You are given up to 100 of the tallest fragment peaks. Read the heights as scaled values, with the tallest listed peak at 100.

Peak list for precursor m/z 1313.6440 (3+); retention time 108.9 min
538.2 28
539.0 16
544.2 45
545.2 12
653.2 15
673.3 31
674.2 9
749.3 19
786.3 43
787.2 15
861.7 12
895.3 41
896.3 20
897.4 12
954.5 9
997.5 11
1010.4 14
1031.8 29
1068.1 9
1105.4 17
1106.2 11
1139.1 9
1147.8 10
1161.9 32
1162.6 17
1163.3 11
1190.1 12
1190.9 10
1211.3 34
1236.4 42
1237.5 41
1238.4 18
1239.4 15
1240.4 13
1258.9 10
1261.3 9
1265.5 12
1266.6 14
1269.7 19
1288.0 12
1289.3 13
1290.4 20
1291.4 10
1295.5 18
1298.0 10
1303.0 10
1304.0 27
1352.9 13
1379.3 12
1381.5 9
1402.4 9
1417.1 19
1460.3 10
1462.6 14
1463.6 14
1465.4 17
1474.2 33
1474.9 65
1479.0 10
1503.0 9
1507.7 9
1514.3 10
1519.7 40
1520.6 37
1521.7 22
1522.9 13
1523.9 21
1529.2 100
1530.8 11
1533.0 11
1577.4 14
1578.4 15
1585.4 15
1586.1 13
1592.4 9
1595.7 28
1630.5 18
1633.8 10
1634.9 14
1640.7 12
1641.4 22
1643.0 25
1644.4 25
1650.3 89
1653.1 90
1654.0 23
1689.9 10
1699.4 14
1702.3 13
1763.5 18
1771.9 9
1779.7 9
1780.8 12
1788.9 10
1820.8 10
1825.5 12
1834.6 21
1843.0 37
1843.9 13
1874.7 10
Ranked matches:
1) [TMT6plex]-AQDEIPALSVSRPQTGLS[Phospho]FLGPEPEDLEDLYSR - likely, 75%
2) [TMT6plex]-AQDEIPALS[Phospho]VSRPQTGLSFLGPEPEDLEDLYSR - unlikely, 15%
3) [TMT6plex]-AQDEIPALSVSRPQT[Phospho]GLSFLGPEPEDLEDLYSR - unlikely, 5%
Protein's organism: Homo sapiens; Measured neutral mass: 3937.910 Da
Peak labels, assuming the first:
mz,ion
538.2,y4
544.2,b3
545.2,b3+i
653.2,y5
673.3,b4
674.2,b4+i
786.3,b5
787.2,b5+i
895.3,y7
896.3,y7+i
954.5,b7
997.5,b17^2
1010.4,y8
1031.8,b18-H3PO4^2
1161.9,b20-H3PO4^2
1190.1,b21-H3PO4^2
1236.4,y10
1462.6,y12
1463.6,y12+i
1465.4,b25^2
1474.2,b26-H3PO4^2
1519.7,y13
1520.6,y13+i
1529.2,y27^2
1577.4,y28^2
1633.8,y29^2
1634.9,b28-H2O^2
1779.7,y15
1780.8,y15+i

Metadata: Organism(s): Homo sapiens. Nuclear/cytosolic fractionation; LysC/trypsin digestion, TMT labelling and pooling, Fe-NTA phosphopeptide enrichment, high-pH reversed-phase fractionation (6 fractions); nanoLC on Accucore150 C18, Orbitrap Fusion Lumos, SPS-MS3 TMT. Recorded for this sample: strain: HEK293T; material: cells; extract: phosphopeptide enrichment (Fe-NTA); fraction: 6. Proteolysis was carried out with trypsin. Tandem mass spectra were obtained on Orbitrap Fusion Lumos by means of CID fragmentation. Fragments were measured at unit resolution, so match them within 0.5 m/z.